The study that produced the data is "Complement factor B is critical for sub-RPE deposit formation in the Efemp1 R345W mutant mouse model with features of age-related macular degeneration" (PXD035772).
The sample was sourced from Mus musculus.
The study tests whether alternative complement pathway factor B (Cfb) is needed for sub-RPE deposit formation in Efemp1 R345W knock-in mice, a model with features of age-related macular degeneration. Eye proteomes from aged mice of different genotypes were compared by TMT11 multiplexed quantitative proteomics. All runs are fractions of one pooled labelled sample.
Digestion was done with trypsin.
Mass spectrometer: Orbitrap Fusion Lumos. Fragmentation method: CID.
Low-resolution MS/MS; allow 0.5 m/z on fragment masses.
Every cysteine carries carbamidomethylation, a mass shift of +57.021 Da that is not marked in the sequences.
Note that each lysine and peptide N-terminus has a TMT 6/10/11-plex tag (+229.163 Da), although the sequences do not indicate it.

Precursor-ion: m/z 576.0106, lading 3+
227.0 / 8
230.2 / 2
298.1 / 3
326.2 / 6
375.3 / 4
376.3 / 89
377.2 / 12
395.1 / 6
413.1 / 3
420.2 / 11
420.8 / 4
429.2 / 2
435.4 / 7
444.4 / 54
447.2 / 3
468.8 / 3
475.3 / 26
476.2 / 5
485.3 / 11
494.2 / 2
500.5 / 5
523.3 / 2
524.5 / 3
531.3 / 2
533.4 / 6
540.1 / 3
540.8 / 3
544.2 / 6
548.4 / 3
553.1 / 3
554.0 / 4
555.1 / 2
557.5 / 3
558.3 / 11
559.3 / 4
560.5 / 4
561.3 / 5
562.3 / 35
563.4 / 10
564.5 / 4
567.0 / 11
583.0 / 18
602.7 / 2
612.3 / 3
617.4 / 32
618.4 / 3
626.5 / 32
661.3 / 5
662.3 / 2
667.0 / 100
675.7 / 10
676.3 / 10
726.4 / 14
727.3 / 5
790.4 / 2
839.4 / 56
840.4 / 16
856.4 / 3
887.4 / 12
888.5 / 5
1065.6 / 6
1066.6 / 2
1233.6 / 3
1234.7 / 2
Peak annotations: 376.3 (y1), 475.3 (y2), 562.3 (y3), 661.3 (y4), 790.4 (y5), 887.4 (y6), 444.4 (y6^2), 558.3 (y8^2), 612.3 (b4), 726.4 (b5), 839.4 (b6), 420.2 (b6^2), 468.8 (b7^2), 1065.6 (b8), 533.4 (b8^2), 583.0 (b9^2), 626.5 (b10^2), 676.3 (b11^2), 544.2 (y3-H2O), 1233.6 (b10-H2O), 617.4 (b10-H2O^2), 667.0 (b11-H2O^2), 377.2 (y1 iso1), 476.2 (y2 iso1), 563.4 (y3 iso1), 662.3 (y4 iso1), 727.3 (b5 iso1), 840.4 (b6 iso1), 888.5 (y6 iso1), 1066.6 (b8 iso1), 1234.7 (b10-H2O iso1)
Best hit: GPDINLPEVSVK (prob. 0.99)
Modified residues: only the fixed ones; Molecular formula: C72[13C]8H134N16[15N]2O23; Backbone bonds with an ion: 8 of 11; Species: Mus musculus